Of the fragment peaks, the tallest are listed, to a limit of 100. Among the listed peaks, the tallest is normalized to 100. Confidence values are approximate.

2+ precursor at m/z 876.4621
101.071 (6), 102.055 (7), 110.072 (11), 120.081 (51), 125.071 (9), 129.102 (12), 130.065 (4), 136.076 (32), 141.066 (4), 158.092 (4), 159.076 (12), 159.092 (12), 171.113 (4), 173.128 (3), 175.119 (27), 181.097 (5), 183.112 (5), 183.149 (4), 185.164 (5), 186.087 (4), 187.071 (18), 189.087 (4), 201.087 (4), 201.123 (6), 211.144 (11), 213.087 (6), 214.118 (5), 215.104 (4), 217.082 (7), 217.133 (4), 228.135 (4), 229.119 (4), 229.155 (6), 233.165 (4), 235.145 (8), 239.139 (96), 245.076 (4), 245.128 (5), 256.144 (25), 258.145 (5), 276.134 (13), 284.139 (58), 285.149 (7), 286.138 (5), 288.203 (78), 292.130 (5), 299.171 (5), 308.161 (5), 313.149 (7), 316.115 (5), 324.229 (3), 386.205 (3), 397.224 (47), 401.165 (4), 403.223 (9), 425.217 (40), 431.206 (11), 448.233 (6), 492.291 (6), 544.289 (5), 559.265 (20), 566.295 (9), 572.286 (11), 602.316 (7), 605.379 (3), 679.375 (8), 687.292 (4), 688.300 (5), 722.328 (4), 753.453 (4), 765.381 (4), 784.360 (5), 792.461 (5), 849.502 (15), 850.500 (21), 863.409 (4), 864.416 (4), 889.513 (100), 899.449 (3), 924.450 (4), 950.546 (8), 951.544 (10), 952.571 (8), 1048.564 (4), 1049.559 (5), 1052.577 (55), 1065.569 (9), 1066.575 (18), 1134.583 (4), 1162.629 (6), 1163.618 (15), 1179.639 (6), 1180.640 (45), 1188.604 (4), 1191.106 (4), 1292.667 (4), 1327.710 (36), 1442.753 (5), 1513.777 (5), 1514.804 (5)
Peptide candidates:
1. [+27.9949]-IPWFQYPIIYDIR [85%]
2. something unlisted [15%]
Modifications: formylation on the N-terminus | Formula: C88H122N18O20 | Error: +0.8 ppm | Backbone bonds with an ion: 10 of 12 | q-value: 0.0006 | Order taken from the database: I1-P2, Y10-D11
Peak identities: 175.12 y1 +R; 288.20 y2 +I; 566.30 y4 +YD; 679.38 y5 +I; 792.46 y6 +I; 889.51 y7 +P; 1052.58 y8 +Y; 1180.64 y9 +Q; 1327.71 y10 +F; 1513.78 y11 +W; 239.14 b2 +[+27.9949]-IP; 425.22 b3 +W; 572.29 b4 +F; 863.41 b6 +QY; 158.09 y1-NH3; 386.21 y3-NH3; 1162.63 y9-H2O; 1163.62 y9-NH3; 211.14 a2; 397.22 a3; 544.29 a4; 201.12 int DI-CO; 229.12 int DI; 256.14 int PW-CO; 276.13 int FQ; 284.14 int PW; 292.13 int QY; 324.23 int PII; 431.21 int PWF; 559.27 int PWFQ; 602.32 int PIIYD; 722.33 int PWFQY; 101.07 imm Q; 120.08 imm F; 136.08 imm Y; 159.09 imm W

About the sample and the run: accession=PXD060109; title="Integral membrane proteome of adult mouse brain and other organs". In terms of species, the sample is from Mus musculus. Experimental condition: genotype: wild type; material: kidney; extract: integral membrane fraction (carbonate-extracted); time: adult. Proteins were proteolysed with trypsin.